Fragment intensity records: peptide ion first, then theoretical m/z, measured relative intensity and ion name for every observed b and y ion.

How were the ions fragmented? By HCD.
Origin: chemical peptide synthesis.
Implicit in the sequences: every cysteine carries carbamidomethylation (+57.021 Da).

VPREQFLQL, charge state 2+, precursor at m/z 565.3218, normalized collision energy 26
132.102 = 8.0 "y1"
197.128 = 3.0 "b2"
260.160 = 29.0 "y2"
305.669 = 2.0 "b5++"
353.230 = 3.0 "b3"
373.245 = 5.0 "y3"
379.203 = 13.0 "b6++"
435.745 = 16.0 "b7++"
482.272 = 2.0 "b4"
499.775 = 38.0 "b8++"
515.788 = 5.0 "y8++"
520.313 = 1.0 "y4"
610.331 = 13.0 "b5"
757.399 = 46.0 "b6"
870.483 = 100.0 "b7"
933.515 = 3.0 "y7"
998.542 = 19.0 "b8"
1030.568 = 5.0 "y8"

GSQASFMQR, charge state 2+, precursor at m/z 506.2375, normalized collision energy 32
145.061 = 11.0 "b2"
175.119 = 17.0 "y1"
273.119 = 15.0 "b3"
291.147 = 2.0 "y4++"
303.178 = 15.0 "y2"
334.663 = 2.0 "y5++"
344.156 = 8.0 "b4"
431.188 = 1.0 "b5"
434.218 = 33.0 "y3"
581.286 = 35.0 "y4"
668.318 = 98.0 "y5"
739.356 = 100.0 "y6"
867.414 = 10.0 "y7"

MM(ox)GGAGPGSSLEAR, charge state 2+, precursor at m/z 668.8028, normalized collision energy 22
175.119 = 9.0 "y1"
246.156 = 19.0 "y2"
279.083 = 57.0 "b2"
336.105 = 10.0 "b3"
375.199 = 11.0 "y3"
393.126 = 12.0 "b4"
408.714 = 4.0 "y8++"
437.225 = 4.0 "y9++"
464.163 = 42.0 "b5"
488.283 = 5.0 "y4"
521.185 = 27.0 "b6"
529.765 = 10.0 "y12++"
575.315 = 12.0 "y5"
603.283 = 34.0 "y13++"
662.347 = 9.0 "y6"
675.259 = 4.0 "b8"
719.368 = 5.0 "y7"
762.291 = 6.0 "b9"
816.421 = 59.0 "y8"
849.323 = 1.0 "b10"
873.442 = 81.0 "y9"
944.480 = 17.0 "y10"
962.407 = 4.0 "b11"
1001.501 = 14.0 "y11"
1058.522 = 100.0 "y12"
1091.450 = 7.0 "b12"
1162.487 = 3.0 "b13"
1205.558 = 3.0 "y13"

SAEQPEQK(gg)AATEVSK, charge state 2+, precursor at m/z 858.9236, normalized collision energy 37
147.113 = 27.0 "y1"
159.076 = 100.0 "b2"
234.145 = 89.0 "y2"
288.119 = 62.0 "b3"
333.213 = 37.0 "y3"
416.178 = 12.0 "b4"
462.256 = 17.0 "y4"
538.291 = 6.0 "y9++"
563.304 = 34.0 "y5"
634.341 = 45.0 "y6"
651.338 = 36.0 "y11++"
705.378 = 70.0 "y7"
947.516 = 30.0 "y8"
1075.574 = 13.0 "y9"
1204.617 = 14.0 "y10"
1301.670 = 67.0 "y11"

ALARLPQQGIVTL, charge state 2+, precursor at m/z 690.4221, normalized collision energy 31
132.102 = 8.0 "y1"
185.128 = 8.0 "b2"
233.150 = 68.0 "y2"
256.166 = 3.0 "b3"
332.218 = 9.0 "y3"
375.735 = 3.0 "b7++"
412.267 = 14.0 "b4"
439.764 = 13.0 "b8++"
468.275 = 100.0 "b9++"
524.817 = 31.0 "b10++"
525.351 = 23.0 "b5"
574.351 = 8.0 "b11++"
622.404 = 2.0 "b6"
624.875 = 12.0 "b12++"
630.382 = 2.0 "y6"
750.462 = 18.0 "b7"
855.493 = 4.0 "y8"
878.521 = 18.0 "b8"
935.542 = 58.0 "b9"
1048.626 = 60.0 "b10"
1124.679 = 1.0 "y10"
1147.695 = 37.0 "b11"
1195.716 = 2.0 "y11"

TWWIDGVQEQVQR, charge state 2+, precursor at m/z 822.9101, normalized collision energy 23
175.119 = 12.0 "y1"
288.134 = 78.0 "b2"
303.178 = 18.0 "y2"
402.246 = 14.0 "y3"
474.214 = 69.0 "b3"
530.305 = 14.0 "y4"
586.307 = 3.0 "y10++"
587.298 = 22.0 "b4"
659.347 = 21.0 "y5"
679.347 = 100.0 "y11++"
702.325 = 20.0 "b5"
759.346 = 4.0 "b6"
772.386 = 6.0 "y12++"
787.406 = 59.0 "y6"
858.414 = 18.0 "b7"
886.474 = 11.0 "y7"
943.496 = 55.0 "y8"
986.473 = 5.0 "b8"
1058.522 = 90.0 "y9"
1115.516 = 5.0 "b9"
1171.607 = 55.0 "y10"
1243.574 = 3.0 "b10"
1342.643 = 5.0 "b11"
1357.686 = 42.0 "y11"
1470.701 = 3.0 "b12"

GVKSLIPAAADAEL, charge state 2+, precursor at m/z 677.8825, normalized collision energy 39
132.102 = 36.8 "y1"
157.097 = 8.4 "b2"
261.145 = 8.4 "y2"
285.192 = 11.6 "b3"
332.182 = 3.2 "y3"
348.226 = 31.6 "b7++"
372.224 = 20.0 "b4"
383.745 = 13.7 "b8++"
419.263 = 15.8 "b9++"
454.782 = 2.1 "b10++"
485.308 = 51.6 "b5"
589.283 = 1.1 "y6"
598.392 = 100.0 "b6"
695.445 = 2.1 "b7"
757.373 = 14.7 "y8"
766.482 = 33.7 "b8"
837.519 = 16.8 "b9"
908.556 = 3.2 "b10"
1023.583 = 5.3 "b11"
1094.620 = 2.1 "b12"

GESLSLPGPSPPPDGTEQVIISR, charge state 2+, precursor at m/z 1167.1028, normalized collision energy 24
262.151 = 4.0 "y2"
375.235 = 4.0 "y3"
387.187 = 1.0 "b4"
474.219 = 2.0 "b5"
488.319 = 3.0 "y4"
587.304 = 7.0 "b6"
704.875 = 4.0 "y13++"
741.378 = 2.0 "b8"
796.918 = 1.0 "y15++"
873.955 = 100.0 "y17++"
925.463 = 7.0 "b10"
930.497 = 8.0 "y18++"
974.013 = 2.0 "y19++"
1002.558 = 6.0 "y9"
1214.638 = 1.0 "y11"
1311.690 = 3.0 "y12"
1331.648 = 1.0 "b14"
1408.743 = 14.0 "y13"
1592.828 = 3.0 "y15"
1649.849 = 2.0 "y16"
1746.902 = 19.0 "y17"

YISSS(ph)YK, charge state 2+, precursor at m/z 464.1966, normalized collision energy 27
147.113 = 10.0 "y1"
277.155 = 26.0 "b2"
310.176 = 31.0 "y2"
364.187 = 3.0 "b3"
382.665 = 1.0 "y6++"
477.174 = 3.0 "y3"
564.207 = 3.0 "y4"
651.239 = 100.0 "y5"
764.323 = 15.0 "y6"

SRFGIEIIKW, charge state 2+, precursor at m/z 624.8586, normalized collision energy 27
205.097 = 9.3 "y1"
333.192 = 30.7 "y2"
402.224 = 5.3 "b7++"
446.276 = 5.3 "y3"
458.766 = 2.7 "b8++"
522.814 = 2.7 "b9++"
559.360 = 1.3 "y4"
561.314 = 2.7 "b5"
690.357 = 17.3 "b6"
803.441 = 44.0 "b7"
916.525 = 100.0 "b8"
1044.620 = 14.7 "b9"